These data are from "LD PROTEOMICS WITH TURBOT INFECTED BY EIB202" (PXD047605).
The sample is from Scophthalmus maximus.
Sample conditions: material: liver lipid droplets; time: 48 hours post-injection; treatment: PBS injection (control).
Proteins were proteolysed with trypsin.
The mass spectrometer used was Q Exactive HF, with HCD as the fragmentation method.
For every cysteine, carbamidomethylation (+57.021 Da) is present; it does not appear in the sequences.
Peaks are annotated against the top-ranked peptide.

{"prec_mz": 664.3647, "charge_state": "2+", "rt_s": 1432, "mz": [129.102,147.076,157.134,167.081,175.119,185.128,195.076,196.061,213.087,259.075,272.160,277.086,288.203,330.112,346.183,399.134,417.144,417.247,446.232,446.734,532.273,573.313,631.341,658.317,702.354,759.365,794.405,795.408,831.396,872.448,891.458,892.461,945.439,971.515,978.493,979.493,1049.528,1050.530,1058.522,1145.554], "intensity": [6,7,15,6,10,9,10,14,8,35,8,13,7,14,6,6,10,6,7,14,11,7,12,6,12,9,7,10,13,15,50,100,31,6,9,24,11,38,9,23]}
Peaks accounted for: 175.119 is y(1) +R, 658.317 is y(5), 759.365 is y(6) +T, 872.448 is y(7) +I, 971.515 is y(8) +V
Possible identities: {"ITAAVITPEQER": "fairly high"}
Modifications: none
Molecular formula: C57H98N16O20
Theoretical neutral mass: 1326.7143 Da
Mass error: +0.4 ppm
Residues whose order the peaks leave open: I1-A4, P8-E11
Probable second peptide in the scan: EM(+15.99)ASPYVDELR (2+, m/z 663.31): 277.086 is b(2), 288.203 is y(2), 417.247 is y(3), 532.273 is y(4), 631.341 is y(5), 794.405 is y(6), 891.458 is y(7), 978.493 is y(8), 1049.528 is y(9)